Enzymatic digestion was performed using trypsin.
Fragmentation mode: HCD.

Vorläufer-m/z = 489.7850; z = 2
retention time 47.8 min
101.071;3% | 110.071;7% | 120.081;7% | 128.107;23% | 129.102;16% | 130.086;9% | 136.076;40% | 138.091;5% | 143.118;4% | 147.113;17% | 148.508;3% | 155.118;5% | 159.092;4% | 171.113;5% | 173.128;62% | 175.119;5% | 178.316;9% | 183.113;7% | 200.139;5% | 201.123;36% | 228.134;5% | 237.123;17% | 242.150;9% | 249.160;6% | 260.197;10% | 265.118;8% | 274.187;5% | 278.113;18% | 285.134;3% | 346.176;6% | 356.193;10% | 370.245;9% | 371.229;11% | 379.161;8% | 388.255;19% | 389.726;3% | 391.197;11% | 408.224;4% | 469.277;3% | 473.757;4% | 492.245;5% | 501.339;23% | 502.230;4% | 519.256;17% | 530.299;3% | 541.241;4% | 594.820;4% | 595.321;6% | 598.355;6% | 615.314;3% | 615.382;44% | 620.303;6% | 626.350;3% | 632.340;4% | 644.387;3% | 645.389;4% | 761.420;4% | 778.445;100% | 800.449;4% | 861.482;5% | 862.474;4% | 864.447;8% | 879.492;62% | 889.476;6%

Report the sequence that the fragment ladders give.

The neutral mass of the precursor (m/z 489.7850, 2+) is 977.555 Da.

y ladder, read from the C-terminal end, beginning with water plus a proton (19.018):
y1 147.113: +128.095 = K
y2 260.197: +113.084 = L/I
y3 388.255: +128.058 = Q
y4 501.339: +113.084 = L/I
y5 615.382: +114.043 = N
y6 778.445: +163.063 = Y
y7 879.492: +101.047 = T
Gap between the last y ion and the whole peptide (MH+): 99.07 = V

The match is VTYNIQIK (calculated mass 977.555 Da). The masses do not tell L from I, so that choice is not read from the ladders.

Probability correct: 0.99
Fragment annotation:
778.445	y(6)+
173.128	a(2)+
879.492	y(7)+
615.382	y(5)+
136.076	immonium Y
201.123	b(2)+
501.339	y(4)+
388.255	y(3)+
278.113	int(YN)
237.123	int(TY-CO)
519.256	int(YNIQ)
147.113	y(1)+
129.102	y(1)-H2O+
371.229	y(3)-NH3+
391.197	int(YNI)
260.197	y(2)+
356.193	int(NIQ)
370.245	y(3)-H2O+
130.086	y(1)-NH3+
242.150	int(IQ)
379.161	int(TYN)
265.118	int(TY)
183.113	b(2)-H2O+
598.355	y(5)-NH3+
346.176	b(3)-H2O+
492.245	int(TYNI)
228.134	int(NI)
861.482	y(7)-H2O+
200.139	int(NI-CO)
761.420	y(6)-NH3+
862.474	y(7)-NH3+
101.071	immonium Q
469.277	int(NIQI)
389.726	y(6)++